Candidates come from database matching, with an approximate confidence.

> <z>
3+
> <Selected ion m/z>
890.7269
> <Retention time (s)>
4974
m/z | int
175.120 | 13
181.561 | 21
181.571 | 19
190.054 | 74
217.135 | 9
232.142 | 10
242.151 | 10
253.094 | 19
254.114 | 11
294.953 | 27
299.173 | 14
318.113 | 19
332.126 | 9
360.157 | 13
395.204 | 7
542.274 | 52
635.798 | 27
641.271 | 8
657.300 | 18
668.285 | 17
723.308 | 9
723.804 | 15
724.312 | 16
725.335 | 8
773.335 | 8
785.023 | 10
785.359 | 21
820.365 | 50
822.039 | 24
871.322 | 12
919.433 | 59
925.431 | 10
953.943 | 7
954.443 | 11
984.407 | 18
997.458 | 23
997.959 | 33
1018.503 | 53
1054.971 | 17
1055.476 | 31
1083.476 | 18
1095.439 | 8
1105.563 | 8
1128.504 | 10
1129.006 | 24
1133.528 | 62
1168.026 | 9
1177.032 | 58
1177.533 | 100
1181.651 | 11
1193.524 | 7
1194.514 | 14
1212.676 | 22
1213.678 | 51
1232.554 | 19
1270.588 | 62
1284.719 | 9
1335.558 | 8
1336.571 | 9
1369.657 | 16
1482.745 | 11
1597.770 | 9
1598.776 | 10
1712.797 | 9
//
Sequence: (+42.01)-M(+15.99)QPFDSGHDDLVHDVVYDFYGR - 99%
Modifications: acetylation on the N-terminus and oxidation on M1
Elemental formula: C119H164N30O39S
Monoisotopic mass: 2669.1493 Da
Precursor mass error: +3.6 ppm
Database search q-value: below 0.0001
Precursor neutral mass: 2669.159 Da
Stretches of unproven order: none
Matched peaks:
1177.533	y20^2+i
190.054	b1
1270.588	y10
1133.528	y9
919.433	y7
1177.032	y20^2
1018.503	y8
542.274	y4
820.365	y6
997.959	y17^2+i
1055.476	y18^2+i
635.798	y10^2
1129.006	y19^2+i
997.458	y17^2
785.359	y20^3+i
318.113	b2
253.094	int(HD)
1232.554	y21-NH3^2
657.300	y5
1054.971	y18^2
1369.657	y11
175.120	y1
360.157	int(PFD)
954.443	y16^2+i
254.114	b2-CH4SO
1482.745	y12
1598.776	y13+i
785.023	y20^3
1128.504	y19^2
232.142	y2
925.431	y15^2
1168.026	y20-H2O^2
1712.797	y14
1597.770	y13
641.271	int(PFDSGH)
953.943	y16^2
395.204	y3

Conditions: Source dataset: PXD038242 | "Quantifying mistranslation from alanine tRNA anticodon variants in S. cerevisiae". Source organism: Saccharomyces cerevisiae. Sample details: material: cells; medium: medium lacking leucine and uracil. The digestion used trypsin. Setup: Orbitrap Eclipse, HCD.